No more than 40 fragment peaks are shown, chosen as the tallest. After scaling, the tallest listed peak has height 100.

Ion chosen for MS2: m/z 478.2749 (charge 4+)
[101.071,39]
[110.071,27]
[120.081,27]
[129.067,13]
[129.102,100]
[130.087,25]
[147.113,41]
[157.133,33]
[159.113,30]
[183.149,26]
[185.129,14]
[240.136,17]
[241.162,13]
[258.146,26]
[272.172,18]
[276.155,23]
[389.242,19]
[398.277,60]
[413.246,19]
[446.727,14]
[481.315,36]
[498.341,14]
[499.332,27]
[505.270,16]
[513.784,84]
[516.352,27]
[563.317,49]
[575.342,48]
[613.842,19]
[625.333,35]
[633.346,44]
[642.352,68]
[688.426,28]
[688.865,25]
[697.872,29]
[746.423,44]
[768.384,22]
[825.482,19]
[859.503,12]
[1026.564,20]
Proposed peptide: KLGVTQGTVSNHISVLEK
Certainty: confident
Modifications: none
Monoisotopic mass: 1909.0633 Da
Explained intensity: 68%
Bond coverage: 11 of 17
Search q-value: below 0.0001
Protein match: Transcriptional regulator, LysR Family Member (MMP1712, Q6LWJ7)
Protein positions: 26-43
Organism: Methanococcus maripaludis
Order not fixed by the main ion series: K1-V4, T5-Q6, S10-N11, S14-V15
Fragment assignments: 147.113 (y1), 276.155 (y2), 389.242 (y3), 575.342 (y5), 688.426 (y6), 825.482 (y7), 413.246 (y7(2+)), 1026.564 (y9), 513.784 (y9(2+)), 563.317 (y10(2+)), 613.842 (y11(2+)), 642.352 (y12(2+)), 398.277 (b4), 129.102 (y1-H2O), 130.087 (y1-NH3), 258.146 (y2-H2O), 505.270 (y9-NH3(2+)), 633.346 (y12-H2O(2+)), 697.872 (y13-NH3(2+)), 481.315 (b5-H2O), 241.162 (b5-H2O(2+)), 101.071 (Imm-Q), 110.071 (Imm-H)

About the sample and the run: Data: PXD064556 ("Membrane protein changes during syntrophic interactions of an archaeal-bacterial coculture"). The study's record names Nitratidesulfovibrio vulgaris str. Hildenborough and Methanococcus maripaludis S2. Experimental condition: treatment: monoculture; material: whole cells; medium: CCMA medium, anaerobic, 37 °C; time: stationary phase. For digestion, trypsin was used. Mass spectrometer Orbitrap Exploris 480, fragmentation HCD.